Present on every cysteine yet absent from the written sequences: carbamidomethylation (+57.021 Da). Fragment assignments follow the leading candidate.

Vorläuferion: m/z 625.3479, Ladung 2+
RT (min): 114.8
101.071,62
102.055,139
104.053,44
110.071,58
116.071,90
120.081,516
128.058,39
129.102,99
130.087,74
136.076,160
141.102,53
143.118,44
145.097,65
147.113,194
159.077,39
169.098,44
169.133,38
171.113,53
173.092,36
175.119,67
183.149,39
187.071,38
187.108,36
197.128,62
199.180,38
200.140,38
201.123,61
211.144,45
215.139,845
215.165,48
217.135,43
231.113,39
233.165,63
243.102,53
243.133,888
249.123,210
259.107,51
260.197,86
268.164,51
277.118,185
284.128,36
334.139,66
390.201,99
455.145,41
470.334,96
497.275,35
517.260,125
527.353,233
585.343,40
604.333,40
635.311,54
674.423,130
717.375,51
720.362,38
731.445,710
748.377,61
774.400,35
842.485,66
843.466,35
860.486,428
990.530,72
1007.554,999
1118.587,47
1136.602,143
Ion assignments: y1 = 147.11, y2 = 260.20, y4 = 470.33, y5 = 527.35, y6 = 674.42, y7 = 731.45, y8 = 860.49, y9 = 1007.55, y10 = 1136.60, b2 = 243.13, b3 = 390.20, y1-H2O = 129.10, y1-NH3 = 130.09, y8-NH3 = 843.47, y9-NH3 = 990.53, y10-H2O = 1118.59, a2 = 215.14, internal-EG-CO = 159.08, internal-PL-CO = 183.15, internal-EG = 187.07, internal-PL = 211.14, internal-EF-CO = 249.12, internal-EF-H2O = 259.11, internal-GPL = 268.16, internal-EF = 277.12, internal-FEG = 334.14, E immonium = 102.06, F immonium = 120.08
Rank 1: LEFEGFGPLIK (prob. 99%)
Modifications: none
Molecular formula: C61H92N12O16
Calculated mass: 1248.6754 Da
Mass error: +4.7 ppm
Explained intensity: 77%
Bond coverage: 9 of 10
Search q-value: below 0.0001
Observed mass: 1248.681 Da

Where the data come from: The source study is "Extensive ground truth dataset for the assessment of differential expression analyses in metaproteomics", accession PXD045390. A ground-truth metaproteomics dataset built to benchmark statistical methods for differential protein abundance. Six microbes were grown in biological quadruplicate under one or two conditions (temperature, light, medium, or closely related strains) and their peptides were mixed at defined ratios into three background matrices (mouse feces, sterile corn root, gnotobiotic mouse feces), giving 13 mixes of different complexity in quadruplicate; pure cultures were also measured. Proteins were subjected to digestion with trypsin. For these measurements the instrument was Orbitrap Exploris 480 and fragmentation was done by HCD.